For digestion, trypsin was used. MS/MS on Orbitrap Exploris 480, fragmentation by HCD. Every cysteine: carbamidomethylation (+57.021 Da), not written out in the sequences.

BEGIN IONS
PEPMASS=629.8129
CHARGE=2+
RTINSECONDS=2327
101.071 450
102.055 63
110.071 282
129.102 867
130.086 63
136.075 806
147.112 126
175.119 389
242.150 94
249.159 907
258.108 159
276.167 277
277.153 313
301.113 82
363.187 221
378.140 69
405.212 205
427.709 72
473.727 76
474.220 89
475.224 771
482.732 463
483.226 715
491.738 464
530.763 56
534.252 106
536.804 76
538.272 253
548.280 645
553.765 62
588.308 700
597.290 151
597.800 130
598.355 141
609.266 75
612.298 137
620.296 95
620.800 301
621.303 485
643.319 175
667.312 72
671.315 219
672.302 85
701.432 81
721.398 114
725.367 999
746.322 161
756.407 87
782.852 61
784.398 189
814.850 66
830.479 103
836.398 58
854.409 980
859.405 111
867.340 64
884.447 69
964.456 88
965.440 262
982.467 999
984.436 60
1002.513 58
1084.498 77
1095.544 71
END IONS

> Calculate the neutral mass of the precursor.
The m/z less the proton mass (1.00728), all multiplied by 2, is 1257.611 Da.

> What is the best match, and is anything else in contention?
{"YLQEHLGNER": 0.99}

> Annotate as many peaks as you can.
y1 +R at 175.119; y4 +GNE at 475.224; y5 +L at 588.308; y6 +H at 725.367; y6^2 at 363.187; y7 +E at 854.409; y7^2 at 427.709; y8 +Q at 982.467; y8^2 at 491.738; y9 +L at 1095.544; y9^2 at 548.280; b2 +YL at 277.153; b3 +Q at 405.212; b4 +E at 534.252; b5 +H at 671.315; b6 +L at 784.398; b9 +GNE at 1084.498; y7-H2O at 836.398; y8-H2O at 964.456; y8-NH3 at 965.440; y8-H2O^2 at 482.732; y8-NH3^2 at 483.226; a2 at 249.159; a5 at 643.319; precursor-H2O^2 at 620.800; precursor-NH3^2 at 621.303; internal-LQ at 242.150; internal-QE at 258.108; internal-GNE at 301.113; Imm-Q at 101.071; Imm-E at 102.055; Imm-H at 110.071; Imm-Y at 136.075

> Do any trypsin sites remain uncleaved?
None were missed.

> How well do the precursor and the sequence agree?
m/z calculated: 629.8124. Resulting error: +0.8 ppm.

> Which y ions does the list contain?
y1, y4, y5, y6, y7, y8 and y9.